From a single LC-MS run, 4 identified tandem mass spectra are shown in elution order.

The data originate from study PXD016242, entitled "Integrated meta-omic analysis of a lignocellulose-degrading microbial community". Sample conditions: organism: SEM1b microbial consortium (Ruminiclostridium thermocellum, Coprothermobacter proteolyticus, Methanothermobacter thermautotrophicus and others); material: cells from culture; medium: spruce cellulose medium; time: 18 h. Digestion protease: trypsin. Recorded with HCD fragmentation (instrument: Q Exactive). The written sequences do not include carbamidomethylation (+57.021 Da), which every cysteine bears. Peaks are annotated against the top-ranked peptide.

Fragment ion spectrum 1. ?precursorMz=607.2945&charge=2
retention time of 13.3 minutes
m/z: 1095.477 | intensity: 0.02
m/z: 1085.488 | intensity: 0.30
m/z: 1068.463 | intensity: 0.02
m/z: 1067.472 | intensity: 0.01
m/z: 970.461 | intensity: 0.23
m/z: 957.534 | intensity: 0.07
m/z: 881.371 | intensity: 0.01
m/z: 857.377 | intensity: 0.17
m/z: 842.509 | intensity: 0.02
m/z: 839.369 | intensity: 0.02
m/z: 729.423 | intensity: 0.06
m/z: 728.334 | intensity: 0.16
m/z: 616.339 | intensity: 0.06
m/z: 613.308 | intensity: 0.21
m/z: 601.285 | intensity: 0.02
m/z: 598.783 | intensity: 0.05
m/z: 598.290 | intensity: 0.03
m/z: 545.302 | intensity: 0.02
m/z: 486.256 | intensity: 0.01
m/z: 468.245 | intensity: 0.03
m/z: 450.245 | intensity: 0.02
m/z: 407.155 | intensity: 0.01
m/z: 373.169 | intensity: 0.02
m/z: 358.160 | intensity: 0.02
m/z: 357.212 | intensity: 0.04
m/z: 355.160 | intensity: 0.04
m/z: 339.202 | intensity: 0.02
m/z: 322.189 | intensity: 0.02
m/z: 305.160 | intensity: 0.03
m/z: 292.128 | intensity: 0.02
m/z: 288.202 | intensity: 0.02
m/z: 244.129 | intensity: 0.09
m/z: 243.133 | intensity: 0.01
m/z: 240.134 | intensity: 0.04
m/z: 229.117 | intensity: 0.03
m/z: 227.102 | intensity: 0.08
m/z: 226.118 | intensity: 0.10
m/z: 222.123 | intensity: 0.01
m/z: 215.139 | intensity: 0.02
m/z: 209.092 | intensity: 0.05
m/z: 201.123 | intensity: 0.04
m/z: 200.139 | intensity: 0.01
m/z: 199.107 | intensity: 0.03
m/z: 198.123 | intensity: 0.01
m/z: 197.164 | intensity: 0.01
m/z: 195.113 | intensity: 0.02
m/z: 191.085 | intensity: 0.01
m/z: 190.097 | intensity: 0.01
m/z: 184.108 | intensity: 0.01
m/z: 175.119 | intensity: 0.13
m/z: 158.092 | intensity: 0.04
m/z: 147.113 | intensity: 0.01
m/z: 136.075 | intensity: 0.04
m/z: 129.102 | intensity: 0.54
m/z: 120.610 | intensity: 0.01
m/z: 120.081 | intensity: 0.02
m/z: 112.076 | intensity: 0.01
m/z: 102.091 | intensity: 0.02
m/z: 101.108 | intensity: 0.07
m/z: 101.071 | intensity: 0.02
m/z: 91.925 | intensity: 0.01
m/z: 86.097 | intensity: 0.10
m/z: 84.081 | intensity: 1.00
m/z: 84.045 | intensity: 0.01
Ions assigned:
175.12	y1 +R
322.19	y2 +F
450.25	y3 +Q
613.31	y4 +Y
728.33	y5 +D
857.38	y6 +E
970.46	y7 +L
1085.49	y8 +D
244.13	b2 +KD
357.21	b3 +L
486.26	b4 +E
601.29	b5 +D
158.09	y1-NH3
305.16	y2-NH3
839.37	y6-H2O
1067.47	y8-H2O
1068.46	y8-NH3
226.12	b2-H2O
227.10	b2-NH3
339.20	b3-H2O
468.25	b4-H2O
101.11	a1
598.29	parent-H2O^2+
598.78	parent-NH3^2+
201.12	DL-CO internal
215.14	LE-CO internal
229.12	DL internal
243.13	LE internal
292.13	YQ internal
358.16	DLE internal
407.16	DYQ internal
84.05	imm(E-H2O)
84.08	imm(K-NH3)
86.10	imm(L/I)
101.07	imm(Q)
120.08	imm(F)
136.08	imm(Y)
Interpretation: KDLEDYQFR (almost certain, 99%)
Modifications: none | Precursor error: -2.5 ppm | Backbone bonds with an ion: 8 of 8 | Measured neutral mass: 1212.574 Da

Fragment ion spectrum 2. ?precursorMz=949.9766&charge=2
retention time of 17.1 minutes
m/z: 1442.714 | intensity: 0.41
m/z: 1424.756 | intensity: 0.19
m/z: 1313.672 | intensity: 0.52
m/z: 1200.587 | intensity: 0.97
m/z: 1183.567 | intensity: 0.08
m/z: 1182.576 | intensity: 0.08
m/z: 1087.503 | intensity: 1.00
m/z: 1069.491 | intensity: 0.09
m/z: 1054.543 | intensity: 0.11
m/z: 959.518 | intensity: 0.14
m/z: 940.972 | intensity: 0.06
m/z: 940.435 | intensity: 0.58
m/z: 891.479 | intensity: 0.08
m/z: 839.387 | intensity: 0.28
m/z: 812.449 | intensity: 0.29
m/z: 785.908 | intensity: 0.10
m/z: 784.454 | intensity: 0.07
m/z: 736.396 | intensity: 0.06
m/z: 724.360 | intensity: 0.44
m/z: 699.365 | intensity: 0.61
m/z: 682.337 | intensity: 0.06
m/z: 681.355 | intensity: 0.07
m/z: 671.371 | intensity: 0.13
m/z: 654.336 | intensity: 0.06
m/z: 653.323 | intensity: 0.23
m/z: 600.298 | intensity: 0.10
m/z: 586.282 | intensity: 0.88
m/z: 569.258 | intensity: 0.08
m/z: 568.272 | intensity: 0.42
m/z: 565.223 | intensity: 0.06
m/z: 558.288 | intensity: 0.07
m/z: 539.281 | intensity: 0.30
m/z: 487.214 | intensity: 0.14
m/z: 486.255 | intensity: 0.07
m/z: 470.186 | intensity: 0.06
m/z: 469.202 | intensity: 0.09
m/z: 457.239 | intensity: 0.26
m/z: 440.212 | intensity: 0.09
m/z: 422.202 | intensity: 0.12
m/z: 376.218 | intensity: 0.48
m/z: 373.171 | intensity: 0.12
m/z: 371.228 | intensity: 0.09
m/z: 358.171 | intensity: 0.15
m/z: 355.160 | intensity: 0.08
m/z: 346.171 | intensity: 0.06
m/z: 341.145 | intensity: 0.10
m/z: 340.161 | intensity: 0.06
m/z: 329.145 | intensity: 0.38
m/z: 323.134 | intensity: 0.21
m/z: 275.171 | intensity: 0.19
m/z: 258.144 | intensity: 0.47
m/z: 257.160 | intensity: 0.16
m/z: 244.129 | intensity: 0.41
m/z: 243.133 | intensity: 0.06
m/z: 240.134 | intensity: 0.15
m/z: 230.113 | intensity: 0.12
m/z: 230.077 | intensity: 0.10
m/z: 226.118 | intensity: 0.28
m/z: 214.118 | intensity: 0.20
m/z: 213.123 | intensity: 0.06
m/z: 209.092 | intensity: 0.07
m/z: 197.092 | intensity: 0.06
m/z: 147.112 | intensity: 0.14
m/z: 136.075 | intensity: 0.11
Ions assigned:
147.11	y1 +K
275.17	y2 +Q
376.22	y3 +T
539.28	y4 +Y
653.32	y5 +N
724.36	y6 +A
839.39	y7 +D
940.44	y8 +T
1087.50	y9 +F
1200.59	y10 +L
1313.67	y11 +I
1442.71	y12 +E
785.91	y13^2+ +K
214.12	b2 +VN
329.15	b3 +D
457.24	b4 +K
586.28	b5 +E
699.37	b6 +I
812.45	b7 +L
959.52	b8 +F
257.16	y2-H2O
258.14	y2-NH3
1069.49	y9-H2O
1182.58	y10-H2O
1183.57	y10-NH3
197.09	b2-NH3
440.21	b4-NH3
568.27	b5-H2O
569.26	b5-NH3
681.36	b6-H2O
682.34	b6-NH3
558.29	a5
671.37	a6
784.45	a7
940.97	parent-H2O^2+
230.08	ND internal
230.11	TQ internal
243.13	EI internal
244.13	DK internal
355.16	DKE-H2O internal
358.17	NDK internal
371.23	KEI internal
373.17	DKE internal
486.26	DKEI internal
487.21	NDKE internal
136.08	imm(Y)
Interpretation: VNDKEILFTDANYTQK (almost certain, 99%)
Modifications: none | Precursor error: -1.8 ppm | Backbone bonds with an ion: 14 of 15 | Measured neutral mass: 1897.939 Da

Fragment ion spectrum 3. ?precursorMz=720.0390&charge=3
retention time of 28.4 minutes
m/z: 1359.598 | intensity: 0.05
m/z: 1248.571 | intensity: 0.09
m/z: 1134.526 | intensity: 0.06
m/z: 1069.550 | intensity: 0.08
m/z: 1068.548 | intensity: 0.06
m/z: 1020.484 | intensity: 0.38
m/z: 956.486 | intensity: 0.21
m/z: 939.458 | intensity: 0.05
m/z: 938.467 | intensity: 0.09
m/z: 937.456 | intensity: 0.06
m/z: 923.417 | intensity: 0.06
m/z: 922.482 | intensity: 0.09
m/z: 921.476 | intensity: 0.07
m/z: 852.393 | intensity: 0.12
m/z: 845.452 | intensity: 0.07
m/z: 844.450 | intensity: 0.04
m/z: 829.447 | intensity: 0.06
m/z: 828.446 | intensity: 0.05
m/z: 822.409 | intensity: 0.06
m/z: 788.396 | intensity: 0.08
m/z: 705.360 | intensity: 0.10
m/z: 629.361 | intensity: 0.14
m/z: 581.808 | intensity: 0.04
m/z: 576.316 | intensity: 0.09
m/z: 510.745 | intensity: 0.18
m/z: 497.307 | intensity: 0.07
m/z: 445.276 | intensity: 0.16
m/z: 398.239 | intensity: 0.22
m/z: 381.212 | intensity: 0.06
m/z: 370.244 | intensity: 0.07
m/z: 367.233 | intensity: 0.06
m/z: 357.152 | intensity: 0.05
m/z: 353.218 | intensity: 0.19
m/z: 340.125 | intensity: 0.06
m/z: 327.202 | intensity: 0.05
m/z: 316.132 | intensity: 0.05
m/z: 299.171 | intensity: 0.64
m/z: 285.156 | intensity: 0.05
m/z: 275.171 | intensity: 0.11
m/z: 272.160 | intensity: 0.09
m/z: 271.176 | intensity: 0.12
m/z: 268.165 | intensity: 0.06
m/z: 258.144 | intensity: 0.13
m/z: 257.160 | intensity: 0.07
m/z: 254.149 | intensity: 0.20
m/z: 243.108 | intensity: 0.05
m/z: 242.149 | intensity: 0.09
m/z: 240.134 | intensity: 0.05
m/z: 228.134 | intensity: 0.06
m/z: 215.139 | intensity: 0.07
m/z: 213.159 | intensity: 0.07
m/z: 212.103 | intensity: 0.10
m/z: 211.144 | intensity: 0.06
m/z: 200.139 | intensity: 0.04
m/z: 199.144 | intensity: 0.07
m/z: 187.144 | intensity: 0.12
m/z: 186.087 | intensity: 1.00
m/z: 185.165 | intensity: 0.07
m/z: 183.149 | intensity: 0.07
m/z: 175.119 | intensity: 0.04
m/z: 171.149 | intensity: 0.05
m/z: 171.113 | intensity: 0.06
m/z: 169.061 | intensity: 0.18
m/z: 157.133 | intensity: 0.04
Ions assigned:
275.17	y2 +QK
445.28	y4 +GI
576.32	y5 +M
705.36	y6 +E
852.39	y7 +M(ox)
1020.48	y9 +PA
510.75	y9^2+
1134.53	y10 +N
1248.57	y11 +N
186.09	b2 +AN
299.17	b3 +I
398.24	b4 +V
497.31	b5 +V
257.16	y2-H2O
258.14	y2-NH3
370.24	y3-H2O
788.40	y7-CH4SO
956.49	y9-CH4SO
1359.60	y12-NH3
169.06	b2-NH3
381.21	b4-NH3
271.18	a3
171.11	VA internal
171.15	VV-CO internal
185.17	IV-CO internal
187.14	TI-CO internal
199.14	VV internal
200.14	NI-CO internal
212.10	NP internal
213.16	IV internal
215.14	TI internal
228.13	NI internal
242.15	IQ internal
243.11	QN internal
254.15	VAT-H2O internal
272.16	VAT internal
316.13	PAM(ox) internal
327.20	NIV internal
357.15	QNN internal
Interpretation: ANIVVATIQNNPAM(ox)EMGIQK (almost certain, 99%)
Modifications: oxidation on M14 | Precursor error: +1.4 ppm | Backbone bonds with an ion: 12 of 19 | Measured neutral mass: 2157.095 Da

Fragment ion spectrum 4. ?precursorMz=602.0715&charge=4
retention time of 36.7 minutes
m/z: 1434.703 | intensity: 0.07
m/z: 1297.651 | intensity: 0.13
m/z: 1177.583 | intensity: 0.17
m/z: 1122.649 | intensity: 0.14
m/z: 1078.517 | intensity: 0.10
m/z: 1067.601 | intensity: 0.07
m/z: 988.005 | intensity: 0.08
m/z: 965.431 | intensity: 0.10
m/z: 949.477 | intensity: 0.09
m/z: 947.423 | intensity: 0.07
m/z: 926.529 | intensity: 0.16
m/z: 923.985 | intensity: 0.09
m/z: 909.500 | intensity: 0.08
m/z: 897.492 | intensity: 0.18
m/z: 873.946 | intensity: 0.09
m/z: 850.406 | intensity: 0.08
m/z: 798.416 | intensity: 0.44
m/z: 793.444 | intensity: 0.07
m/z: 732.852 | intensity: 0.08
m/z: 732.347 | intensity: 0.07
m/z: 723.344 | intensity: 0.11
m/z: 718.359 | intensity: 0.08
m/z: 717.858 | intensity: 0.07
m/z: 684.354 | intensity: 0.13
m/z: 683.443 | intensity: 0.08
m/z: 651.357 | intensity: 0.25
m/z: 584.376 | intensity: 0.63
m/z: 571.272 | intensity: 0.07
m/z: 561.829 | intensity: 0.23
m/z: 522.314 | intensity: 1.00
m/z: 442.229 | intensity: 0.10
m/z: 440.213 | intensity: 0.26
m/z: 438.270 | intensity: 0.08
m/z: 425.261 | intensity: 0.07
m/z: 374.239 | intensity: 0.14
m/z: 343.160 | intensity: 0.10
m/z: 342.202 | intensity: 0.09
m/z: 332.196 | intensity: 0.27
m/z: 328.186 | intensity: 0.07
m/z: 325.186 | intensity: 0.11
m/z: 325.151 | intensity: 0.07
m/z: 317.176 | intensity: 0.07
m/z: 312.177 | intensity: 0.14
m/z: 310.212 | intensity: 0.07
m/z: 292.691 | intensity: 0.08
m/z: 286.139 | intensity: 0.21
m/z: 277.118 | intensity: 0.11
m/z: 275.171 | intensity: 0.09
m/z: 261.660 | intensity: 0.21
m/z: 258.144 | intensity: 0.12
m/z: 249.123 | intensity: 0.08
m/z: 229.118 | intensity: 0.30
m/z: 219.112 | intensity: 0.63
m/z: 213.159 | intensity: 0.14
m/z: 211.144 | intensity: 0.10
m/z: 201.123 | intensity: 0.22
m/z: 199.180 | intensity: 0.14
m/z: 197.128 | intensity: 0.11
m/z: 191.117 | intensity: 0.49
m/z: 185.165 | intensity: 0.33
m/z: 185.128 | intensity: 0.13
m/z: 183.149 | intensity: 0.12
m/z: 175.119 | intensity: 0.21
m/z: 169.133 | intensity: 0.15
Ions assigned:
175.12	y1 +R
312.18	y2 +H
425.26	y3 +I
522.31	y4 +P
261.66	y4^2+
651.36	y5 +E
798.42	y6 +F
897.49	y7 +V
1067.60	y9 +GI
1297.65	y11 +DD
1434.70	y12 +H
717.86	y12^2+
873.95	y15^2+ +VNV
988.01	y17^2+ +EV
219.11	b2 +FA
332.20	b3 +L
317.18	y5-H2O^2+
191.12	a2
183.15	PI-CO internal
185.13	AL internal
185.17	LV-CO internal
201.12	VE-CO internal
211.14	PI internal
213.16	LV internal
229.12	VE internal
249.12	FE-CO internal
277.12	FE internal
286.14	DGI internal
328.19	VEV internal
342.20	LVE internal
442.23	EVVN internal
718.36	y12^2+ isotope
Interpretation: FALVEVVNVHDDGIVFEPIHR (almost certain, 99%)
Modifications: none | Precursor error: +1.2 ppm | Backbone bonds with an ion: 14 of 20 | Measured neutral mass: 2404.257 Da